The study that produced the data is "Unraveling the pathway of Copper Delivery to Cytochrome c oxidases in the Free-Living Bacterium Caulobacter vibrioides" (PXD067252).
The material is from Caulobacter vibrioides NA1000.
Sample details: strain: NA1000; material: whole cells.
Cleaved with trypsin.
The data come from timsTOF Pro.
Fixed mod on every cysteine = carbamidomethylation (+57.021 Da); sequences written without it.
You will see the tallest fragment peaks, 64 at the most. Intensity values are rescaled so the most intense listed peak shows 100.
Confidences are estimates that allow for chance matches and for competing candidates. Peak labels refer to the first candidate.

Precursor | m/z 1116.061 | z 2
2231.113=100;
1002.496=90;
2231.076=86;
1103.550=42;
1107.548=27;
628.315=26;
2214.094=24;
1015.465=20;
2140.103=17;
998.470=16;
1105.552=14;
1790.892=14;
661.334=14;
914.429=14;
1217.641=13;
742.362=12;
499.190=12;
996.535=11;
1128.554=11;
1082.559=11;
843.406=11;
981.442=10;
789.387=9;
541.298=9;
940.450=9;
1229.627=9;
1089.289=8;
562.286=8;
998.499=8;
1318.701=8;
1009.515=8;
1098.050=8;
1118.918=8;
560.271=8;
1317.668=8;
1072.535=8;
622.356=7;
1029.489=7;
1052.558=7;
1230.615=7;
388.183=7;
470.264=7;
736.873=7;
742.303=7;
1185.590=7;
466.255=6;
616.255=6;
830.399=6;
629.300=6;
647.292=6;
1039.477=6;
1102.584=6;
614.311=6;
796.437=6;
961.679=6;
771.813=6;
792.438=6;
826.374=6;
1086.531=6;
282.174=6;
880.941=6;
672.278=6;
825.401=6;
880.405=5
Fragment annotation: 388.183 = internal-NTAT; 560.271 = y4; 628.315 = b5; 661.334 = y5; 736.873 = y13-NH3++; 742.362 = b6; 825.401 = b7-H2O; 826.374 = b7-NH3; 843.406 = b7; 914.429 = b8; 998.470 = b9-NH3; 1002.496 = y8; 1009.515 = y17++; 1015.465 = b9; 1086.531 = y9-NH3; 1103.550 = y9; 1107.548 = precursor-NH3++; 1128.554 = b10; 1229.627 = b11; 1317.668 = y11; 2231.113 = precursor
Peptide call: VNLDWNTATITPPFTQQER (confidence 99%)
PTMs: none
Chemical formula: C99H151N27O32
Explained intensity: 50%
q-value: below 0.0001
Protein: Glucoamylase (CCNA_02365, A0A0H3C8W2)
Order taken from the database: V1-N2, L3-W5, P12-F14, Q16-R19